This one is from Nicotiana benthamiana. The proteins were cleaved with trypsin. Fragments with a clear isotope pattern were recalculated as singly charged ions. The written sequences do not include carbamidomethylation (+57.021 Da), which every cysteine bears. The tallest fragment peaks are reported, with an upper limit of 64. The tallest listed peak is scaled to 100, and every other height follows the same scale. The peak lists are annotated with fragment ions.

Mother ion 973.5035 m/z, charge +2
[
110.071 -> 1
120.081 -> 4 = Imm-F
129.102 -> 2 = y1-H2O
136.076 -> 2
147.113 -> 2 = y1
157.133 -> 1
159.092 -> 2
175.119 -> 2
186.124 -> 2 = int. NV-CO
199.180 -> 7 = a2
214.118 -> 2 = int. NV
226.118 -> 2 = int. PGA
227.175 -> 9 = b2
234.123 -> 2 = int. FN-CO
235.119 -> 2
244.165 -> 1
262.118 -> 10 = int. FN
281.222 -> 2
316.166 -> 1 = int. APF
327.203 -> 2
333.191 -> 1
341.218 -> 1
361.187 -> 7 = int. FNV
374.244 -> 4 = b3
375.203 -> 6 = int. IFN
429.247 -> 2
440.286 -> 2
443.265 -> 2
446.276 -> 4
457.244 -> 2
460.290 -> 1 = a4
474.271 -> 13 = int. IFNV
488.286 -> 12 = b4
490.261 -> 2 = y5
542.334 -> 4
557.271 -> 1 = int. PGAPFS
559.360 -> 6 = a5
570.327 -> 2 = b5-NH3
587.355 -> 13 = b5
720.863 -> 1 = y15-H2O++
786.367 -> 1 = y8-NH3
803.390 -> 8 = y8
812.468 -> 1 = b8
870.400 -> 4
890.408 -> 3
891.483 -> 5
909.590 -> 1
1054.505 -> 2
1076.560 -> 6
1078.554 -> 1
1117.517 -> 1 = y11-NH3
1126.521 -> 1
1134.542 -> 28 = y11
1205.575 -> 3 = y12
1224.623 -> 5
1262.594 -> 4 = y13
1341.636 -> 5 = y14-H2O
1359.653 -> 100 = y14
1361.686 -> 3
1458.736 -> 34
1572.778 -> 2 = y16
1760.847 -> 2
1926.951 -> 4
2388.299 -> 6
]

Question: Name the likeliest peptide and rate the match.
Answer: IIFNVPGAPFSPTDANASK (very strong)